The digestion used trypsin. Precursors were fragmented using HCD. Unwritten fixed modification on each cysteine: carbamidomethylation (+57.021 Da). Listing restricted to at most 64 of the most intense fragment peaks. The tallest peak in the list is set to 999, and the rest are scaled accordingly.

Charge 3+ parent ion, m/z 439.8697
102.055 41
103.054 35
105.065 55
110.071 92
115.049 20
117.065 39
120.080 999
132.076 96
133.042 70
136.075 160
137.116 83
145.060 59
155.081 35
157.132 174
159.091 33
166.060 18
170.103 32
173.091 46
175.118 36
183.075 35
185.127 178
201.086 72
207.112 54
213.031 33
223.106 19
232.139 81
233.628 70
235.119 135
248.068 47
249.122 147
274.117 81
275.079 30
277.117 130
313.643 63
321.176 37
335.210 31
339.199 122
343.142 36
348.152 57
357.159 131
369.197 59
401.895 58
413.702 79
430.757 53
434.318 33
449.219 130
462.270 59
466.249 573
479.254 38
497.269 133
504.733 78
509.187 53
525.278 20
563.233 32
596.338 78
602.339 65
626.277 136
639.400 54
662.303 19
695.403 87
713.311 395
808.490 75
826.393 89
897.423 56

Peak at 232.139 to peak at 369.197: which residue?
The gap comes to 137.058. The residue that fits is histidine (H), residue mass 137.059.

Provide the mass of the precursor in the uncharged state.
Multiplying (m/z − 1.00728) by 3 gives a neutral mass of 1316.587 Da.

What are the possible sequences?
GSFEALSCPHGR
Estimated confidence: firm

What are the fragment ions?
  102.055 Imm-E
  110.071 Imm-H
  117.065 a2
  120.080 Imm-F
  133.042 Imm-C(cam)
  145.060 b2
  157.132 AL-28 internal
  173.091 EA-28 internal
  175.118 y1
  183.075 EA-18 internal
  185.127 AL internal
  201.086 EA internal
  232.139 y2
  233.628 y4(2+)
  235.119 PH internal
  248.068 SC internal
  249.122 FE-28 internal
  274.117 b3-18
  277.117 FE internal
  313.643 y5(2+)
  348.152 y6-18(2+)
  357.159 y6(2+)
  369.197 y3
  413.702 y7(2+)
  449.219 y8(2+)
  466.249 y4
  504.733 y9-18(2+)
  626.277 y5
  713.311 y6
  826.393 y7
  897.423 y8

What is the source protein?
TPR and ankyrin repeat-containing protein 1 (TRANK1, O15050), residues 1312 to 1323.

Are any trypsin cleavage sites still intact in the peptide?
No site was missed.

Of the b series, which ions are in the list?
b2.

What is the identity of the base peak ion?
m/z 120.080 is assigned as Imm-F, that is, the immonium ion of phenylalanine.